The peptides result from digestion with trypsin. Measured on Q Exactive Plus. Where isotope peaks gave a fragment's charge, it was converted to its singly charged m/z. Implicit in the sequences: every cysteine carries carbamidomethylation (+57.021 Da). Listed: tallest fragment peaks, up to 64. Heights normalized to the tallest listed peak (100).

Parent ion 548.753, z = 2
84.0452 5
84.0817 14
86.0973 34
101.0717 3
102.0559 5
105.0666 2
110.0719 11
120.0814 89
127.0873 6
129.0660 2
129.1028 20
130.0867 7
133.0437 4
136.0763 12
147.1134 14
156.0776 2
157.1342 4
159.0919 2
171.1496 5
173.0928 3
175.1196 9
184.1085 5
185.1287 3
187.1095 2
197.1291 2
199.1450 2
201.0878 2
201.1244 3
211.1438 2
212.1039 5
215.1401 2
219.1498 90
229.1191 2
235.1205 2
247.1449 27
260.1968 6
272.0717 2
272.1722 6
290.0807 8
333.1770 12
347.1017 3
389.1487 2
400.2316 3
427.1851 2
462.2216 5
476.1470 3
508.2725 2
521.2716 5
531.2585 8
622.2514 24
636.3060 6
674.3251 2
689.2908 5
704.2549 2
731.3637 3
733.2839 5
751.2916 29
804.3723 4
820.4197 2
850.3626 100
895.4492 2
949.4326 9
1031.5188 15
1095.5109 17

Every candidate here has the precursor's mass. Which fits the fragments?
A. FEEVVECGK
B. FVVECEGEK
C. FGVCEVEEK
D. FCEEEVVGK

Best fit: B
Counting the matched b and y ions gives 2 for A, 8 for B, 2 for C and 2 for D.

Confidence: 99%
Identified fragments: {"y7": 850.36, "a2": 219.15, "imm(F)": 120.08, "y6": 751.29, "b2": 247.14, "y5": 622.25, "y1-H2O": 129.10, "imm(K-NH3)": 84.08, "y1": 147.11, "y3": 333.18, "y8": 949.43, "internal EC": 290.08, "y1-NH3": 130.09, "imm(E)": 102.06, "y6-H2O": 733.28, "internal VV-CO": 171.15, "imm(E-H2O)": 84.05, "y4": 462.22, "imm(C(cam))": 133.04, "internal CEG": 347.10, "internal VE-CO": 201.12, "internal ECEG": 476.15, "internal VE": 229.12, "internal VV": 199.15, "internal EC-H2O": 272.07, "internal VEC": 389.15}